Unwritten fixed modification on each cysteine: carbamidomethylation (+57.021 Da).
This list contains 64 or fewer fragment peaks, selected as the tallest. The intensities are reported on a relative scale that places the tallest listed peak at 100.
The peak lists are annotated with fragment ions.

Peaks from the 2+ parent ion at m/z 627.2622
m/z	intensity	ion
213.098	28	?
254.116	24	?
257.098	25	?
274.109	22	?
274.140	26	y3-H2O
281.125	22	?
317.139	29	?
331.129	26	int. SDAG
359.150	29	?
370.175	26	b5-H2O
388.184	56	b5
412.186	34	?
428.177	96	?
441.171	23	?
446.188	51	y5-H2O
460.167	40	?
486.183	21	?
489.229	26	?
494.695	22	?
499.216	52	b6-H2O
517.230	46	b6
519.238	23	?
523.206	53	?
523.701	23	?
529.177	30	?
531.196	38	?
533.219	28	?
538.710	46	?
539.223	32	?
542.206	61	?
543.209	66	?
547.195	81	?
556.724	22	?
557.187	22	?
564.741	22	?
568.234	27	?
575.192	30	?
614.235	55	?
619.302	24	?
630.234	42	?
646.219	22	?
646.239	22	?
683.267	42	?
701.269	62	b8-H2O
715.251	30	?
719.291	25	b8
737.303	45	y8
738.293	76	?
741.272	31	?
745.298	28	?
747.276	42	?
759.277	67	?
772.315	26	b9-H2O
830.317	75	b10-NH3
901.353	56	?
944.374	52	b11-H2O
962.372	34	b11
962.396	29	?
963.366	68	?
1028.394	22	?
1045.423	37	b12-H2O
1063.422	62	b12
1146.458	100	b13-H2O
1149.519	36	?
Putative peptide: ASSAAQ(deam)SDAGDTTA
ID confidence: moderate
Other candidates: none found

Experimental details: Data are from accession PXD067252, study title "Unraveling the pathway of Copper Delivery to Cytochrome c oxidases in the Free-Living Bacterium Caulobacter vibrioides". The specimen is from Caulobacter vibrioides NA1000. Experimental condition: strain: NA1000; material: whole cells. Proteins were digested with trypsin. Note that the instrument was timsTOF Pro.